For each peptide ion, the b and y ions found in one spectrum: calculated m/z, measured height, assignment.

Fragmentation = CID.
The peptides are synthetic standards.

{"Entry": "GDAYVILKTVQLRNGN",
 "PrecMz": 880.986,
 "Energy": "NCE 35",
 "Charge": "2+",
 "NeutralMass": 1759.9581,
 "peak_list": [[304.125,1,"y3"],[407.156,8,"b4"],[451.246,1,"y8++"],[460.226,13,"y4"],[481.271,1,"b9++"],[506.225,21,"b5"],[515.294,5,"y9++"],[573.310,19,"y5"],[594.835,3,"b11++"],[619.309,33,"b6"],[628.378,14,"y11++"],[651.377,5,"b12++"],[677.912,15,"y12++"],[701.369,27,"y6"],[729.427,45,"b13++"],[732.393,32,"b7"],[759.444,12,"y13++"],[786.449,99,"b14++"],[794.962,100,"y14++"],[800.437,37,"y7"],[814.960,26,"b15++"],[852.476,7,"y15++"],[860.488,10,"b8"],[901.485,88,"y8"],[961.535,29,"b9"],[1029.580,62,"y9"],[1060.604,17,"b10"],[1142.664,42,"y10"],[1188.662,13,"b11"],[1255.748,32,"y11"],[1301.746,13,"b12"],[1354.817,4,"y12"],[1457.848,1,"b13"],[1517.880,1,"y13"]]}

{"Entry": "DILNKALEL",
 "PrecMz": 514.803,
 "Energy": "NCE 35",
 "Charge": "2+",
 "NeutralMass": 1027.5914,
 "peak_list": [[229.118,39,"b2"],[261.145,20,"y2"],[287.184,1,"y5++"],[328.192,1,"b6++"],[342.202,14,"b3"],[344.205,1,"y6++"],[374.229,9,"y3"],[384.734,3,"b7++"],[400.747,17,"y7++"],[445.266,8,"y4"],[449.256,74,"b8++"],[456.245,8,"b4"],[457.289,4,"y8++"],[573.361,10,"y5"],[584.340,9,"b5"],[655.377,16,"b6"],[687.404,40,"y6"],[768.461,70,"b7"],[800.488,100,"y7"],[897.504,90,"b8"],[913.572,1,"y8"]]}

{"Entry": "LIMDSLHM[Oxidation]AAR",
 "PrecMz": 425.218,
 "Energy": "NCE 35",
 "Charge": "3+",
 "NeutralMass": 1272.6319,
 "peak_list": [[159.100,1,"y3++"],[175.119,3,"y1"],[227.175,100,"b2"],[232.618,1,"y4++"],[246.156,1,"y2"],[301.147,3,"y5++"],[317.193,2,"y3"],[357.689,3,"y6++"],[358.216,5,"b3"],[401.205,22,"y7++"],[458.719,57,"y8++"],[464.229,4,"y4"],[473.243,3,"b4"],[479.230,1,"b8++"],[514.749,2,"b9++"],[550.267,5,"b10++"],[560.275,2,"b5"],[580.781,67,"y10++"],[601.287,4,"y5"],[673.359,1,"b6"],[714.372,1,"y6"],[801.404,1,"y7"],[810.418,1,"b7"],[916.431,1,"y8"],[957.453,1,"b8"]]}

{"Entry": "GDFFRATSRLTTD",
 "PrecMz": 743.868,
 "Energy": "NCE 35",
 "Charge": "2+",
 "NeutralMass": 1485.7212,
 "peak_list": [[235.092,1,"y2"],[320.124,1,"b3"],[336.140,1,"y3"],[346.682,1,"y6++"],[397.206,1,"y7++"],[398.193,1,"b7++"],[432.725,1,"y8++"],[449.224,1,"y4"],[467.193,1,"b4"],[519.759,3,"b9++"],[576.301,1,"b10++"],[584.309,1,"y10++"],[605.325,1,"y5"],[623.294,2,"b5"],[626.825,1,"b11++"],[657.844,100,"y11++"],[677.349,4,"b12++"],[692.357,2,"y6"],[694.331,1,"b6"],[715.357,1,"y12++"],[793.405,2,"y7"],[795.378,1,"b7"],[864.442,5,"y8"],[882.410,1,"b8"],[1020.543,1,"y9"],[1038.512,1,"b9"],[1151.596,1,"b10"],[1167.612,1,"y10"],[1252.643,1,"b11"]]}